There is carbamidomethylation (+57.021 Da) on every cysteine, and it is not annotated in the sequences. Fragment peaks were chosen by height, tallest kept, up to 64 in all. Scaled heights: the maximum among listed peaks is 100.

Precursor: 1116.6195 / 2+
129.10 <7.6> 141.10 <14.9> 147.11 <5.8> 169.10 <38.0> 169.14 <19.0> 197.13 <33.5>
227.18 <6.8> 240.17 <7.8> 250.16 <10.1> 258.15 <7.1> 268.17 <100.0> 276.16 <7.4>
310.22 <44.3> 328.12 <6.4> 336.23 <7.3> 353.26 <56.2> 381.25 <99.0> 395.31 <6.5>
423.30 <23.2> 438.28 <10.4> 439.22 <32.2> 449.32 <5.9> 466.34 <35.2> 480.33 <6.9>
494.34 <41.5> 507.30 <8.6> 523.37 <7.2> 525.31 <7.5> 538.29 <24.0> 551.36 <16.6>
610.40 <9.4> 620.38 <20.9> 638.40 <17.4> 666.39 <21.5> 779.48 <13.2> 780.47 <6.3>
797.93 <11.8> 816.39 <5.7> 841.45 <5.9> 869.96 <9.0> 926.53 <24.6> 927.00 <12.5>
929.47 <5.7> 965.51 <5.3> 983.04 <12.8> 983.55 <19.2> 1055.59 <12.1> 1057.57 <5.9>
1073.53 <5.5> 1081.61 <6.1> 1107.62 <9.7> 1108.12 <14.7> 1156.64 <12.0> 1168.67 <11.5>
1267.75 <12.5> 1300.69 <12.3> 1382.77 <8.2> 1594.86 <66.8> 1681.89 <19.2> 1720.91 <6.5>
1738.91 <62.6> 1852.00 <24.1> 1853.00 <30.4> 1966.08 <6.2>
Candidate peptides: {"APVILGSPDDVLEFLKVYEK": "almost certain, 99%"}
Modified residues: none; Elemental formula: C105H166N22O31; Theoretical neutral mass: 2231.2089 Da; Precursor mass error: +6.9 ppm; Cleavages seen: 16 of 19; Source protein: Fructose-1,6-bisphosphatase 1 (FBP1, P09467); Residues: 315-334; Neutral mass: 2231.224 Da
Assigned peaks: y1 (147.11), y2 (276.16), y3 (439.22), y4 (538.29), y5 (666.39), y6 (779.48), y8 (1055.59), y9 (1168.67), y10 (1267.75), y11 (1382.77), y13 (1594.86), y13^2 (797.93), y14 (1681.89), y14^2 (841.45), y15 (1738.91), y15^2 (869.96), y16 (1852.00), y17^2 (983.04), b2 (169.10), b3 (268.17), b4 (381.25), b5 (494.34), b6 (551.36), b7 (638.40), b10 (965.51), y1-H2O (129.10), y2-H2O (258.15), y15-H2O (1720.91), b3-H2O (250.16), b7-H2O (620.38), a2 (141.10), a3 (240.17), a4 (353.26), a5 (466.34), a6 (523.37), a7 (610.40), precursor-H2O^2 (1107.62), precursor-NH3^2 (1108.12), int. PV-CO (169.14), int. PV (197.13), int. IL (227.18), int. PVI (310.22), int. PDD (328.12), int. PVIL (423.30), int. PVILG (480.33), y17^2 iso1 (983.55), y16 iso1 (1853.00)

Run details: Species sampled: Homo sapiens. Digestion was done with trypsin. These are HCD spectra.